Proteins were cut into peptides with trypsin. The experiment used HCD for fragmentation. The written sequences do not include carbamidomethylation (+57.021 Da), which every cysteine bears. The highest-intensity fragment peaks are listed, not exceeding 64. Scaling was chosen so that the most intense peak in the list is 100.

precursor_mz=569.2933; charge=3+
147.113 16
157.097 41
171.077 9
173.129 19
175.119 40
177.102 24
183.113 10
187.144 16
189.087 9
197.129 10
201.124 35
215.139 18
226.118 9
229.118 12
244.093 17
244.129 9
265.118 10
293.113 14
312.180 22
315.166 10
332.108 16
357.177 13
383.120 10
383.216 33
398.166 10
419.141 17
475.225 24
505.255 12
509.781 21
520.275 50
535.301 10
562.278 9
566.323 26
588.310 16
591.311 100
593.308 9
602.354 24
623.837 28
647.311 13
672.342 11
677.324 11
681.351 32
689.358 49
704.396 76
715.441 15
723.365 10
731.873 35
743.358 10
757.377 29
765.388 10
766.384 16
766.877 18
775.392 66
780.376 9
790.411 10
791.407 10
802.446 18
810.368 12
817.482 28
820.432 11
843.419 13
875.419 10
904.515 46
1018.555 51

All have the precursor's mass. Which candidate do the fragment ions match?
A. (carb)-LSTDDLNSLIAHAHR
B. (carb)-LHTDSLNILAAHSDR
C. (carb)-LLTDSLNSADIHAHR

A, that is, (carb)-LSTDDLNSLIAHAHR. b and y ions matched to peaks: 18 for A, 4 for B and 7 for C.

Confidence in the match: 0.99
Labelled peaks: 157.097 -> b1 | 171.077 -> ST-H2O internal | 173.129 -> SL-CO internal | 175.119 -> y1 | 183.113 -> SL-H2O internal | 189.087 -> ST internal | 201.124 -> SL internal | 226.118 -> b2-H2O | 229.118 -> DL internal | 244.129 -> b2 | 312.180 -> y2 | 315.166 -> LNS internal | 332.108 -> TDD internal | 383.216 -> y3 | 419.141 -> STDD internal | 509.781 -> y9 2+ | 520.275 -> y4 | 566.323 -> y10 2+ | 591.311 -> y5 | 623.837 -> y11 2+ | 672.342 -> y12-H2O 2+ | 681.351 -> y12 2+ | 704.396 -> y6 | 723.365 -> y13-NH3 2+ | 731.873 -> y13 2+ | 757.377 -> b14-H2O 2+ | 766.384 -> b14 2+ | 766.877 -> y14-NH3 2+ | 775.392 -> y14 2+ | 817.482 -> y7 | 904.515 -> y8 | 1018.555 -> y9